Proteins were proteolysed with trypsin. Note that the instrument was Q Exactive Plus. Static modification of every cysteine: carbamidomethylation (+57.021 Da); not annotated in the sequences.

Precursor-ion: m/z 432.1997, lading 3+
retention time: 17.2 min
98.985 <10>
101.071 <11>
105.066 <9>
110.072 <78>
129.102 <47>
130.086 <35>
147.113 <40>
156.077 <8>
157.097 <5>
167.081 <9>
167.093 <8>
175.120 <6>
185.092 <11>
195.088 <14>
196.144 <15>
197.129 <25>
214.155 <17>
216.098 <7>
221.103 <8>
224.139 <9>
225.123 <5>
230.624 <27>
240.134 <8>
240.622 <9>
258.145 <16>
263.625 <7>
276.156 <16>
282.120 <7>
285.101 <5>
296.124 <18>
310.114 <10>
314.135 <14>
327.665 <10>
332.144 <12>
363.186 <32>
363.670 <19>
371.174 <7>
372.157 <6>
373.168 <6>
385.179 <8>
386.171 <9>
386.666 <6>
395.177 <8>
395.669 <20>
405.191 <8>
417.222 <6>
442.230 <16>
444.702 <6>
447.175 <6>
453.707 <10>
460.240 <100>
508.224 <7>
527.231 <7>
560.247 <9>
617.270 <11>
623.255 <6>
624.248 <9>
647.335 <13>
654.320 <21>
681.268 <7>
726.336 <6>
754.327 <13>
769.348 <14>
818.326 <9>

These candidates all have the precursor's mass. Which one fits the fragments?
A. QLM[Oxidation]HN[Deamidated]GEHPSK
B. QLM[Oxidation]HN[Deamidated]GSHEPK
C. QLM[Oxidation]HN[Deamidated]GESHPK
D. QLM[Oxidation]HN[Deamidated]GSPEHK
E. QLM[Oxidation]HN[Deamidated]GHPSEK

Candidate E, QLM[Oxidation]HN[Deamidated]GHPSEK. How many b and y ions match? 8 for A, 8 for B, 8 for C, 8 for D and 11 for E.

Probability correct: 99%
Assigned peaks: 101.07 a1; 110.07 H immonium; 129.10 y1-H2O; 130.09 y1-NH3; 147.11 y1; 157.10 int. PS-CO; 167.08 int. PS-H2O; 167.09 int. GH-CO; 185.09 int. PS; 195.09 int. GH; 214.16 a2; 224.14 b2-H2O; 225.12 b2-NH3; 230.62 y4 2+; 258.15 y2-H2O; 263.63 b4 2+; 276.16 y2; 285.10 int. M[Oxidation]H; 296.12 int. PSE-H2O; 310.11 int. HN[Deamidated]G; 314.14 int. PSE; 327.67 y6 2+; 363.19 y3; 371.17 b3-H2O; 372.16 b3-NH3; 385.18 y7 2+; 442.23 y4-H2O; 444.70 y8-H2O 2+; 447.18 int. HN[Deamidated]GH; 453.71 y8 2+; 460.24 y4; 623.26 b5-H2O; 624.25 b5-NH3; 654.32 y6; 681.27 b6-NH3; 769.35 y7; 818.33 b7-NH3